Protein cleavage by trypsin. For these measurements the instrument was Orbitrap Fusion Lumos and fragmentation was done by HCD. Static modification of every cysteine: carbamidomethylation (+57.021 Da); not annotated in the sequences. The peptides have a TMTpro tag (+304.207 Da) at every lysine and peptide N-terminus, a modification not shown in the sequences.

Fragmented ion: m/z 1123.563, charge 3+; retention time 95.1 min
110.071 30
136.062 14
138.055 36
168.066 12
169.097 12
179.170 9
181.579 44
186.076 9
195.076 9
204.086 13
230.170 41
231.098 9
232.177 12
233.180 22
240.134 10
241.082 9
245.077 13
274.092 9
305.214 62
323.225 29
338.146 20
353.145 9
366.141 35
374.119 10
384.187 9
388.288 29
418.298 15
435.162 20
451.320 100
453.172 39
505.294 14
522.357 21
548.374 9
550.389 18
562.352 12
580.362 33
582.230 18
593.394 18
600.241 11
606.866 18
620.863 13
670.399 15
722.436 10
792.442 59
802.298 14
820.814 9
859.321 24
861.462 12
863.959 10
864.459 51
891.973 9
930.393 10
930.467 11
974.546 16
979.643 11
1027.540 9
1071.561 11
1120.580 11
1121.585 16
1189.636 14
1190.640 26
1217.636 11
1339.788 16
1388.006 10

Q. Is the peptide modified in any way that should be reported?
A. Yes. To report: phosphorylation on S18.

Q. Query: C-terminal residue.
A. K, lysine.

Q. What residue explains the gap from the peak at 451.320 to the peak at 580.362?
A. Subtraction gives 129.042, which matches the residue mass of glutamate (E) (129.043).

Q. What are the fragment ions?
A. 305.214 [whole tag]; 384.187 [internal PTQG]; 418.298 [b1]; 451.320 [y1]; 562.352 [y2-H2O]; 580.362 [y2]; 620.863 [b5++]; 670.399 [b6++]; 792.442 [y4]; 861.462 [y5-H3PO4]; 864.459 [b10++]; 974.546 [y6-H3PO4]; 979.643 [b3]; 1027.540 [b13++]; 1217.636 [y9-H3PO4]; 1339.788 [b6]

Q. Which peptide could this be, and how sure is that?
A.
- LKETCVSGEDPTQGADLS(ph)PDEK - 99%

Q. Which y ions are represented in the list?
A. y1, y2 and y4.

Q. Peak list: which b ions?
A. b1, b3, b5, b6, b10 and b13.

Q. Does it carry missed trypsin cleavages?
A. The chain stayed uncut after K2, which makes 1.

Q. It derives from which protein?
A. A-kinase anchor protein 12 (AKAP12, Q02952), residues 466 to 487.